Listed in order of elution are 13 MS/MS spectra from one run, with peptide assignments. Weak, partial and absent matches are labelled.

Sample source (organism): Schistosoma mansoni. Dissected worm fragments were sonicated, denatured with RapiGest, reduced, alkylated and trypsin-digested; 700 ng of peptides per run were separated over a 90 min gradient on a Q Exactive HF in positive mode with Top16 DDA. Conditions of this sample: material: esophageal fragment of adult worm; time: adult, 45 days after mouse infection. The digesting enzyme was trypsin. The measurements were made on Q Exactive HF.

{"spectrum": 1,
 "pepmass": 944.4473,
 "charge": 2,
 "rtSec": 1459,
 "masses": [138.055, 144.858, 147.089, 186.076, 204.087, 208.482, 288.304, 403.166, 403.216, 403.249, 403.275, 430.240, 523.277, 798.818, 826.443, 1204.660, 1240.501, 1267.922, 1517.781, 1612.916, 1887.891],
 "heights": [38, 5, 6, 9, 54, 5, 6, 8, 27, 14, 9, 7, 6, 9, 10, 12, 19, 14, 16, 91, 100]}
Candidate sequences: none found
Measured neutral mass: 1886.880 Da

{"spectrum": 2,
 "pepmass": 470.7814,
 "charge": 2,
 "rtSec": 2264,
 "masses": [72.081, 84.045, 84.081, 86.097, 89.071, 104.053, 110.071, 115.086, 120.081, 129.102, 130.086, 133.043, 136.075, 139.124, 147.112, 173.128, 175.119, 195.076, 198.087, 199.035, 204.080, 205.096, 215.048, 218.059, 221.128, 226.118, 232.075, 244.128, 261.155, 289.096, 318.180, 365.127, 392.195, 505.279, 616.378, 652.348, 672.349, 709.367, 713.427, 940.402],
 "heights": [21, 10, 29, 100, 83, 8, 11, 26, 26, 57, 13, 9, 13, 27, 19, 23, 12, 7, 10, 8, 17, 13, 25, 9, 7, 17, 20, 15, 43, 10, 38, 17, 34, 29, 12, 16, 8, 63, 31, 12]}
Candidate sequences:
- INPSLLQR: 65%
Measured neutral mass: 939.548 Da
Peaks accounted for: y1 = 175.119, y5 = 616.378, y6 = 713.427, imm Q-NH3 = 84.045, imm L/I = 86.097
Likely co-fragmented peptide: AC(cam)GFLMNK (2+, m/z 470.72): y1 = 147.112, b2 = 232.075, y2 = 261.155, b3 = 289.096, y3 = 392.195, y4 = 505.279, y5 = 652.348, y6 = 709.367

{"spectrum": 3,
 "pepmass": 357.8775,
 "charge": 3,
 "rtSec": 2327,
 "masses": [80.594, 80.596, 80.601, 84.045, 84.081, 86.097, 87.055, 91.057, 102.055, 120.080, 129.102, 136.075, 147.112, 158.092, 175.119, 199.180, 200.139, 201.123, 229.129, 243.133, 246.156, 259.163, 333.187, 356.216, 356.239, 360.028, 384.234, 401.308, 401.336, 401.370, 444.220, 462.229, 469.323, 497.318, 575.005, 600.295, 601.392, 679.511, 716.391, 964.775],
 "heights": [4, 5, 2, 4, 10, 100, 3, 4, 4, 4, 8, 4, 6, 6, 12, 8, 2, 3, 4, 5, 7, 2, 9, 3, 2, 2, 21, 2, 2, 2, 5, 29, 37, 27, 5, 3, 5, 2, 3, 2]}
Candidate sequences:
- RLNLLESAR: 90%
PTMs: none
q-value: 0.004
Measured neutral mass: 1070.611 Da
Peaks accounted for: y1 = 175.119, y2 = 246.156, y3 = 333.187, y4 = 462.229, b3 = 384.234, b4 = 497.318, y1-NH3 = 158.092, y2-NH3 = 229.129, y4-H2O = 444.220, a3 = 356.239, a4 = 469.323, internal LE = 243.133, internal LLE = 356.216, imm E-H2O = 84.045, imm L/I = 86.097, imm N = 87.055, imm E = 102.055

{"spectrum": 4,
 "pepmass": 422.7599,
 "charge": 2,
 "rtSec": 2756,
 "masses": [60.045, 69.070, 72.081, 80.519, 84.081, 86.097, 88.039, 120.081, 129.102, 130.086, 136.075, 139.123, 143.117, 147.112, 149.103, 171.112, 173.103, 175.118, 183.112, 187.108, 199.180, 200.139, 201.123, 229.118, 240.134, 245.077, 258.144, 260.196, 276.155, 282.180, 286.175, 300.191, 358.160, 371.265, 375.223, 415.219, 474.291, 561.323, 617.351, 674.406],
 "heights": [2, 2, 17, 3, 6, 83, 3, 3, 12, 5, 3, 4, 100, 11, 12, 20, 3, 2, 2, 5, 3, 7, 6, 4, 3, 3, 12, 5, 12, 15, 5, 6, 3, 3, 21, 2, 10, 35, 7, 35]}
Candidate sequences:
- GILSVVEK: 95%
PTMs: none
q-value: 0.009
Measured neutral mass: 843.505 Da
Peaks accounted for: y1 = 147.112, y2 = 276.155, y3 = 375.223, y4 = 474.291, y5 = 561.323, y6 = 674.406, b2 = 171.112, y1-H2O = 129.102, y1-NH3 = 130.086, y2-H2O = 258.144, a2 = 143.117, internal LS-H2O = 183.112, internal SV = 187.108, internal LS = 201.123, internal VE = 229.118, internal LSV-H2O = 282.180, internal SVV = 286.175, internal LSV = 300.191, internal SVVE = 415.219, imm S = 60.045, imm V = 72.081, imm K-NH3 = 84.081, imm L/I = 86.097

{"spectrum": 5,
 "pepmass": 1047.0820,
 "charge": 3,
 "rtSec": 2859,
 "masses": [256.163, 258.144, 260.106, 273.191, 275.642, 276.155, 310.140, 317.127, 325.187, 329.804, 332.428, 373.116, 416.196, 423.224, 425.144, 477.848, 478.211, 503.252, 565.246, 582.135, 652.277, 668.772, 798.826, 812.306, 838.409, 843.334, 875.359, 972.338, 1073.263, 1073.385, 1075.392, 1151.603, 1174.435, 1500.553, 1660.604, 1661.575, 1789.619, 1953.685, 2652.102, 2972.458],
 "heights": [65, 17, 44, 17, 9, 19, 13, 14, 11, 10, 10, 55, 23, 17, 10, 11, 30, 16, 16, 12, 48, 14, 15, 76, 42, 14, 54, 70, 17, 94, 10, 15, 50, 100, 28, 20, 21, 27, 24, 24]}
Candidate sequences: unknown
Measured neutral mass: 3138.224 Da

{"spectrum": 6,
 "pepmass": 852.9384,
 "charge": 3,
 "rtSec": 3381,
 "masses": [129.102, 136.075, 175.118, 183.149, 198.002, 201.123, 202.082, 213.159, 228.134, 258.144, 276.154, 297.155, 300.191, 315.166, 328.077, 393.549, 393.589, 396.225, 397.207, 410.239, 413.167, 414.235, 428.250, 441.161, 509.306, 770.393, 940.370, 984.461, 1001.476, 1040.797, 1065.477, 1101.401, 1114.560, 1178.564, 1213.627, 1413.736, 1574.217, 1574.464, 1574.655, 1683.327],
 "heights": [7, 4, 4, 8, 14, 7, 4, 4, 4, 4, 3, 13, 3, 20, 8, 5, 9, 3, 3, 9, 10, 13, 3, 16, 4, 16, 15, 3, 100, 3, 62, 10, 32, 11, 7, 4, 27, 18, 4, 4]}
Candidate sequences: no peptide assigned
Measured neutral mass: 2555.793 Da

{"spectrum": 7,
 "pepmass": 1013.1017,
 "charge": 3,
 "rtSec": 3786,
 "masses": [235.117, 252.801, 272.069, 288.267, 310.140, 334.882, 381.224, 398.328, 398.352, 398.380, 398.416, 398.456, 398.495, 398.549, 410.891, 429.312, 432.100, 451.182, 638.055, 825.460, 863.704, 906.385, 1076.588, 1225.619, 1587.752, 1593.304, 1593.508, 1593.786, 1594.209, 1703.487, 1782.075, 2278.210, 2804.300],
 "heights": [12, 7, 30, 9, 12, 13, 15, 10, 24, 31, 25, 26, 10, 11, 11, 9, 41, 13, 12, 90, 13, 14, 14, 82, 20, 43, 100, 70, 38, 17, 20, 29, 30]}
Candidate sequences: no confident match
Measured neutral mass: 3036.283 Da

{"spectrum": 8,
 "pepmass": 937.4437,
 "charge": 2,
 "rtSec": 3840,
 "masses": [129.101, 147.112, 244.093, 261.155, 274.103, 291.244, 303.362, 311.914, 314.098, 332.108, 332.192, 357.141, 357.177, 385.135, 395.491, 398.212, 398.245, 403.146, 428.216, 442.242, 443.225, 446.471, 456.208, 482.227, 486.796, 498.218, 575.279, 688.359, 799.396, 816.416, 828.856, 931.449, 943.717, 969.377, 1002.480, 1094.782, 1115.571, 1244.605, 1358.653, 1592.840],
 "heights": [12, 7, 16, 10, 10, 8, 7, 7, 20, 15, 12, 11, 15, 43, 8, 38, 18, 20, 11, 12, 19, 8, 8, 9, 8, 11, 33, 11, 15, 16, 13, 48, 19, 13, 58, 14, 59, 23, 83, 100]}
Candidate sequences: no peptide assigned
Measured neutral mass: 1872.873 Da

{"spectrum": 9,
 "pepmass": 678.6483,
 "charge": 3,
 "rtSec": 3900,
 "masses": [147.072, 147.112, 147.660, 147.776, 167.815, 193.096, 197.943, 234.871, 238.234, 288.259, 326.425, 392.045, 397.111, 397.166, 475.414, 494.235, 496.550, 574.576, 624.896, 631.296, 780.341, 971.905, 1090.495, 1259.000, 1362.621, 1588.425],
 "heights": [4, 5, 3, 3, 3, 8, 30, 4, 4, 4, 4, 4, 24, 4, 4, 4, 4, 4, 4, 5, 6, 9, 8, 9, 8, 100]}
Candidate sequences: no confident match
Measured neutral mass: 2032.923 Da

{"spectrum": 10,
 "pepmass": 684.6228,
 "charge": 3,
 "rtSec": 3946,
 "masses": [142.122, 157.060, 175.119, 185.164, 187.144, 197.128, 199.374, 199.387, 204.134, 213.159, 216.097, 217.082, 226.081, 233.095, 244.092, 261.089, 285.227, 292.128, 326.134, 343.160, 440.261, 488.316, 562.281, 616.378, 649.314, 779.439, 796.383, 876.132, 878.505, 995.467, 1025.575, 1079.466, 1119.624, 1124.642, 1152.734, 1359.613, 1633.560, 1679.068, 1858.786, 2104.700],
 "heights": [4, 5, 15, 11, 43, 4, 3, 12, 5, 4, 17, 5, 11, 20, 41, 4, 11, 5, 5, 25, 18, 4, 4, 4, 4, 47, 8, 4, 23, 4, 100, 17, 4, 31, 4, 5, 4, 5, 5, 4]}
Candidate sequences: no peptide assigned
Measured neutral mass: 2050.847 Da

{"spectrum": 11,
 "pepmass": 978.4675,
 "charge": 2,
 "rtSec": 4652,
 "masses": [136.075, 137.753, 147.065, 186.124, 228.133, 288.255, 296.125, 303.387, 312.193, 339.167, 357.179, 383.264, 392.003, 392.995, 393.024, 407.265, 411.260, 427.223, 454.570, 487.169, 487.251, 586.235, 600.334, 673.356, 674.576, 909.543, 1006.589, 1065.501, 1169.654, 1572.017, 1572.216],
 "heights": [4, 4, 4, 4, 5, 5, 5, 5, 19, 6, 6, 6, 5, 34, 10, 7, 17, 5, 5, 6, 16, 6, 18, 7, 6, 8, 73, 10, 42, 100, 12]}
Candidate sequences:
- NLEDNRSTSEFINFNR: 45%
Measured neutral mass: 1954.920 Da
Peaks accounted for: b2 = 228.133, b3 = 357.179, b5 = 586.235, b3-H2O = 339.167
Likely co-fragmented peptide: IFDPTLVYPPVIIGPEGK (2+, m/z 978.04): y5 = 487.251, y6 = 600.334, y9 = 909.543, y10 = 1006.589, y11 = 1169.654

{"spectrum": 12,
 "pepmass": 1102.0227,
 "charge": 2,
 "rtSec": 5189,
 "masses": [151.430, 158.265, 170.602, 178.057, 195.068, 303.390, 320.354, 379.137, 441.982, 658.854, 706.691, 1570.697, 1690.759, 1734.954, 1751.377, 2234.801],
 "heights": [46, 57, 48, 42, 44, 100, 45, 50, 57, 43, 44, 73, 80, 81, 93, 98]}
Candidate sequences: none found
Measured neutral mass: 2202.031 Da

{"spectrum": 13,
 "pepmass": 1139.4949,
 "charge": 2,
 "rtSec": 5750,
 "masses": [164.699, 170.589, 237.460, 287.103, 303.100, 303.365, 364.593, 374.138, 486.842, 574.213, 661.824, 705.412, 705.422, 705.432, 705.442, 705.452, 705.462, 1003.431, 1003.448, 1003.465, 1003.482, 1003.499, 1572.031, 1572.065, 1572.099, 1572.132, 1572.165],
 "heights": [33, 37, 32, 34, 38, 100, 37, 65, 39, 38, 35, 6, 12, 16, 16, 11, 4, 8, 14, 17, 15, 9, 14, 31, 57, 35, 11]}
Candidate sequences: no reliable match
Measured neutral mass: 2276.975 Da